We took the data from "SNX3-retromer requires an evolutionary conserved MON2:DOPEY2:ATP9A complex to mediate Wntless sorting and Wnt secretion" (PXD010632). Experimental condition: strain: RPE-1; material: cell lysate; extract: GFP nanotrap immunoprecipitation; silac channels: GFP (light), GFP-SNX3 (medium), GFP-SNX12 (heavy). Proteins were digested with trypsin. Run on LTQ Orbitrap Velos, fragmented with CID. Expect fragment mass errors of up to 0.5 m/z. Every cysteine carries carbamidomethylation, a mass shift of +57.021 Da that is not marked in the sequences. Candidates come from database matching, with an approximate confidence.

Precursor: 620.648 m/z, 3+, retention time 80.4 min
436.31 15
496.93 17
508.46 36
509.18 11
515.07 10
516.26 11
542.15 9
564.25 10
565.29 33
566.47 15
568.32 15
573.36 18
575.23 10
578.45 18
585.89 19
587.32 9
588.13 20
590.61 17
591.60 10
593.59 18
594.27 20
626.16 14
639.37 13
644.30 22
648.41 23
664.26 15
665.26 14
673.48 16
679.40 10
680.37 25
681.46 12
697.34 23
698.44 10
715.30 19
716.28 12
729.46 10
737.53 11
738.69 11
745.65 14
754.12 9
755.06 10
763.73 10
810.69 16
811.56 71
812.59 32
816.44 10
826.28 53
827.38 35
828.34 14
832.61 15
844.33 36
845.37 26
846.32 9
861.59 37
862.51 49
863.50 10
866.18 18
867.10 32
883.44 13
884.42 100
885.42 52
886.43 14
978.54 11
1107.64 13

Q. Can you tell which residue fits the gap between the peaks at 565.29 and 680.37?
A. Observed 115.08, residue mass 115.03, matched to aspartate (D).

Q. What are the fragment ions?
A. 436.31 is y4 | 508.46 is b9-H2O 2+ or y9 2+ | 565.29 is y5 | 566.47 is y5 isotope | 573.36 is y10 2+ | 644.30 is b5 | 648.41 is b11 2+ | 673.48 is y12 2+ | 680.37 is y6 | 681.46 is y6 isotope | 715.30 is b6 | 811.56 is y14 2+ | 826.28 is b7-H2O | 844.33 is b7 | 884.42 is y8 | 885.42 is y8 isotope

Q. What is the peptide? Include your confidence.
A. HTFEEAEK[+4.0251]GFDETLAK[+4.0251]
Estimated confidence: 99%
Could also be: none

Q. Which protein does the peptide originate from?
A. Serine/threonine-protein kinase mTOR (MTOR, P42345), residues 236 to 251.